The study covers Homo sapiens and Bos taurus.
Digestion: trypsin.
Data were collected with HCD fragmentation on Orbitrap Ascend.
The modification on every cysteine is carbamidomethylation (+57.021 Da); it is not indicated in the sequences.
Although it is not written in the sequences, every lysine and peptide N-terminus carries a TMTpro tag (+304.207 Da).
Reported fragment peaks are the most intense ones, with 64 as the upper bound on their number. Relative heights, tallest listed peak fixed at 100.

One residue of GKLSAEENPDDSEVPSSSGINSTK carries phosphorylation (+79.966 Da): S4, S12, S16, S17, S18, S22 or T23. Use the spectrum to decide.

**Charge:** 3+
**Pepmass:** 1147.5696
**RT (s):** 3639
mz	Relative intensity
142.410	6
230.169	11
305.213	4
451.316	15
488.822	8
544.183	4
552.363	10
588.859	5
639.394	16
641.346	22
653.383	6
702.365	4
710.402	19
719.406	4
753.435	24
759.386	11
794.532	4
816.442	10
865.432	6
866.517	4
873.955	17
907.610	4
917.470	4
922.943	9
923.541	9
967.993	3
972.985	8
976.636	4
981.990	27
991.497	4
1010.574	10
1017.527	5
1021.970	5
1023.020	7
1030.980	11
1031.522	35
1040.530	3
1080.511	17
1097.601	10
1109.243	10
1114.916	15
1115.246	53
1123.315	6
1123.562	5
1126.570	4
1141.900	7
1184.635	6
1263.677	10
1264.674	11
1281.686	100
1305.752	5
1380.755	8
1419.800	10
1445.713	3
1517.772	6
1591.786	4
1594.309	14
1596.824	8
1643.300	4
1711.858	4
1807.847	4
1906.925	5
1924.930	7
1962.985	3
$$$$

The ion evidence from b8^2 at 759.386, b11^2 at 922.943 and y13 at 1596.824 matches a modified S4 and not a modification on S12. y10^2 at 641.346, b14^2 at 1080.511 and y10 at 1281.686 can be matched with the modification on S4, but not with it on S16. y10^2 at 641.346, b14^2 at 1080.511 and y10 at 1281.686 will fit S4 but will not fit S17. The modification is located at S4, i.e. GKLS[Phospho]AEENPDDSEVPSSSGINSTK.

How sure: very high
Fragment assignments: [(1281.686, "y10"), (1115.246, "precursor-98^3 M+1"), (1031.522, "b14-98^2"), (981.990, "b13-98^2"), (753.435, "y4"), (641.346, "y10^2"), (710.402, "b8-98^2"), (873.955, "b11-98^2"), (1080.511, "b14^2"), (639.394, "y3"), (1114.916, "precursor-98^3"), (451.316, "y1"), (1264.674, "y10-18 M+1"), (1030.980, "b13^2"), (759.386, "b8^2"), (816.442, "b10-98^2"), (1010.574, "y7"), (552.363, "y2"), (1419.800, "b8-98"), (1097.601, "y8"), (1263.677, "y10-18"), (923.541, "y6"), (922.943, "b11^2"), (1596.824, "y13"), (1380.755, "y11"), (488.822, "b4-98^2"), (1141.900, "precursor-17^3"), (865.432, "b10^2"), (1184.635, "y9"), (1517.772, "b8"), (653.383, "b7-98^2"), (1123.562, "b16-98^2"), (1305.752, "b7-98"), (1021.970, "b13-18^2"), (588.859, "b6-98^2"), (917.470, "b12-98^2"), (702.365, "b7^2"), (976.636, "b4-98"), (794.532, "b2"), (1711.858, "y14"), (544.183, "internal-PDDSE"), (305.213, "whole tag"), (866.517, "y5"), (907.610, "b3"), (1962.985, "b13-98")]